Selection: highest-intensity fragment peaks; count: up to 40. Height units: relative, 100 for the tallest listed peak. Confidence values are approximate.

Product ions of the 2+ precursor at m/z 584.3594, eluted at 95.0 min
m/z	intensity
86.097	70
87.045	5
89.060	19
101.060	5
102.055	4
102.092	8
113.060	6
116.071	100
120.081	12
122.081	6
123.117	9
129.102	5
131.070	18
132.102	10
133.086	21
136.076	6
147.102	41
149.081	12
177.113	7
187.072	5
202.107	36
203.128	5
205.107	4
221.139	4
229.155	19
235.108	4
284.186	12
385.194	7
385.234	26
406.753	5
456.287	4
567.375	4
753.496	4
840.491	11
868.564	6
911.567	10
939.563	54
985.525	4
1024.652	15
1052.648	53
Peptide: GEITLRGLVLP
P(correct): 0.99
Modified residues: none; Calculated mass: 1166.7023 Da; Precursor error: +1.7 ppm; Intensity explained: 53%; Protein's organism: Homo sapiens; Precursor neutral mass: 1166.704 Da; Order not shown by the fragments: G1-E2, T4-L8
Labelled peaks:
86.097	70	imm L/I
87.045	5	?
89.060	19	?
101.060	5	?
102.055	4	imm E
102.092	8	?
113.060	6	?
116.071	100	y1
120.081	12	?
122.081	6	?
123.117	9	?
129.102	5	?
131.070	18	?
132.102	10	?
133.086	21	?
136.076	6	?
147.102	41	?
149.081	12	?
177.113	7	?
187.072	5	b2
202.107	36	?
203.128	5	?
205.107	4	?
221.139	4	?
229.155	19	y2
235.108	4	?
284.186	12	?
385.194	7	?
385.234	26	?
406.753	5	?
456.287	4	?
567.375	4	?
753.496	4	?
840.491	11	b8
868.564	6	y8
911.567	10	a9
939.563	54	b9
985.525	4	?
1024.652	15	a10
1052.648	53	b10

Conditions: The sample material stems from Homo sapiens. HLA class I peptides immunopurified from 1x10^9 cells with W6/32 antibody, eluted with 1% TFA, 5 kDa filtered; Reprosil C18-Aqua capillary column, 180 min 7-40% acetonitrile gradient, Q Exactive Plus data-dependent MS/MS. Experimental condition: strain: HMy2.C1R transfected with HLA-B*40:02; material: B lymphoblastoid cells; extract: HLA class I-bound peptides (W6/32 immunoaffinity, acid elution). Proteolytic digestion was not part of the sample preparation. These are HCD spectra.